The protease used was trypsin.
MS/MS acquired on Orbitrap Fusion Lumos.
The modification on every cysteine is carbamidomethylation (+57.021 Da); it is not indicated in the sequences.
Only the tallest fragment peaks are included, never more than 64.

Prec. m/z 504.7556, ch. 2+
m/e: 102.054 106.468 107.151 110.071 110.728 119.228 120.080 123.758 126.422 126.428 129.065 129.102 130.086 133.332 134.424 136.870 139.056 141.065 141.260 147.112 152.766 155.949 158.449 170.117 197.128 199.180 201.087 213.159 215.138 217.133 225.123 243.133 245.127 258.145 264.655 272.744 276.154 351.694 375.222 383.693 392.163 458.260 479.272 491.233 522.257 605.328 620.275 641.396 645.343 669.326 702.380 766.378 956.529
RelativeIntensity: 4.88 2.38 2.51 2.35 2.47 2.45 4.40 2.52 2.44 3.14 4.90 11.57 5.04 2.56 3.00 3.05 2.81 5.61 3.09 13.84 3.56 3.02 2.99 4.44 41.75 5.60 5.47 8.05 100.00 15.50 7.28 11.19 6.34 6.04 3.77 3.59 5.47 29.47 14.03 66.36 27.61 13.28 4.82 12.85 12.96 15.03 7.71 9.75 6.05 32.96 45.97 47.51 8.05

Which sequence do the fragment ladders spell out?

The precursor ion at m/z 504.7556 carries charge 2+, so its neutral mass is 1007.497 Da.

y series, read from the C-terminus, starting from water plus a proton (19.018):
y1 147.112: +128.094 = K
y2 276.154: +129.042 = E
y3 375.222: +99.068 = V
y4 522.257: +147.035 = M(+15.99)
y5 669.326: +147.069 = F
y6 766.378: +97.052 = P
Step from the last y ion to MH+: 242.13 = a gap, perhaps E + L/I, or K + N

So far the sequence reads [242.13]PFM(+15.99)VEK, with masses in place of the unread parts.

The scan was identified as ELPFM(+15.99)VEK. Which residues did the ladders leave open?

- EL: calculated 242.127, observed 242.13
Calculated mass 1007.500 Da; observed 1007.497 Da.

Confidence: high, 99%
Annotated peaks:
215.138	a2
383.693	y6++
766.378	y6
702.380	y6-CH4SO
669.326	y5
351.694	y6-CH4SO++
392.163	internal PFM(+15.99)
217.133	internal PF-CO
605.328	y5-CH4SO
375.222	y3
147.112	y1
458.260	y4-CH4SO
522.257	y4
491.233	internal PFM(+15.99)V
129.102	y1-H2O
243.133	b2
620.275	internal PFM(+15.99)VE
225.123	b2-H2O
245.127	internal PF
258.145	y2-H2O
276.154	y2
130.086	y1-NH3
102.054	a1
120.080	imm F